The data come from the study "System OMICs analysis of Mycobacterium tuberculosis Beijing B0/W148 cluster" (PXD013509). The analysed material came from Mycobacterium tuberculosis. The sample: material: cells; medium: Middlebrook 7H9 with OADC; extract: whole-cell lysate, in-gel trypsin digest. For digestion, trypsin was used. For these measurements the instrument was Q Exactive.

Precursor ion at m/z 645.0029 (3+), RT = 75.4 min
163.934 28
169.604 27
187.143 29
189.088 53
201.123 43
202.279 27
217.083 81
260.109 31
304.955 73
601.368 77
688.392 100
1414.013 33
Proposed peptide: SEVC(+57.02)VDLLDTLSGLAAAAK
Certainty: low, 60%
Precursor neutral mass: 1931.987 Da
Peak assignments:
  189.088 a2
  201.123 y2-NH3
  217.083 b2
  260.109 internal-VC(+57.02)
  601.368 y7
  688.392 y8